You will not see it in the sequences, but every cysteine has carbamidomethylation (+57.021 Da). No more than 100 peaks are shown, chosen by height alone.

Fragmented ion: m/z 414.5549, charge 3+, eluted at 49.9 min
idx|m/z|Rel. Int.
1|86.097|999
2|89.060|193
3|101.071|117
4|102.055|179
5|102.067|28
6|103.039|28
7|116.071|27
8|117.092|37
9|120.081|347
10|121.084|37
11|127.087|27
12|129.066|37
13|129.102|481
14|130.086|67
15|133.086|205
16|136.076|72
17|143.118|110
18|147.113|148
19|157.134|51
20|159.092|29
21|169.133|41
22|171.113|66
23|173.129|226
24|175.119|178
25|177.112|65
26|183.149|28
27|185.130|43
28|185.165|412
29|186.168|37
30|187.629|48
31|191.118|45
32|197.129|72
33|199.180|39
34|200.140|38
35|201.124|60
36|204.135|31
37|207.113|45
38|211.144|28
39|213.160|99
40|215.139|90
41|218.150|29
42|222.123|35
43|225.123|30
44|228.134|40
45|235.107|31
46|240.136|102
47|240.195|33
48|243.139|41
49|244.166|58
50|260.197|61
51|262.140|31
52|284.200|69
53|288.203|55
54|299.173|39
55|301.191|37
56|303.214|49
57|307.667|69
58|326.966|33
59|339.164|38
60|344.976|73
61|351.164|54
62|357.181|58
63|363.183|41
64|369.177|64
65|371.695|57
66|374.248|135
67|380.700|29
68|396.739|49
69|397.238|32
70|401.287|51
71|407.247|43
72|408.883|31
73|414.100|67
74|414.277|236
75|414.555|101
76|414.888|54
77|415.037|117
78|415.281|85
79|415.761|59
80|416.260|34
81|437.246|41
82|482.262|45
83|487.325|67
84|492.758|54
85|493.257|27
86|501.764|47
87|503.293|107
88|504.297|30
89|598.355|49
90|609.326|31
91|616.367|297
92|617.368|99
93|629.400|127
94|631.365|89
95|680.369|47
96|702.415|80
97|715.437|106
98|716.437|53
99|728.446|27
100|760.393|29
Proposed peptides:
#1 (pyro)-QKELEQEAKR: 99%
Mods: cyclisation to pyroglutamate on the N-terminus
Monoisotopic mass: 1240.6412 Da
Error: +1.4 ppm
Source protein: Microfibrillar-associated protein 1 (MFAP1, P55081)
Organism: Homo sapiens
Neutral mass: 1240.643 Da
Fragment matches:
m/z 86.097: imm(L/I)
m/z 101.071: imm(Q)
m/z 102.055: imm(E)
m/z 175.119: y1
m/z 187.629: y3 2+
m/z 222.123: b2-H2O
m/z 240.136: b2
m/z 303.214: y2
m/z 307.667: y5-NH3 2+
m/z 351.164: b3-H2O
m/z 369.177: b3
m/z 371.695: y6-H2O 2+
m/z 374.248: y3
m/z 380.700: y6 2+
m/z 408.883: precursor-NH3 3+
m/z 414.555: precursor 3+
m/z 414.888: precursor 3+ 13C
m/z 437.246: y7 2+
m/z 482.262: b4
m/z 492.758: y8-H2O 2+
m/z 493.257: y8-H2O 2+ 13C
m/z 501.764: y8 2+
m/z 503.293: y4
m/z 504.297: y4 13C
m/z 760.393: y6

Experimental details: Species sampled: Homo sapiens. Proteolysis was carried out with trypsin. MS2 spectra: HCD, acquired on Q Exactive HF.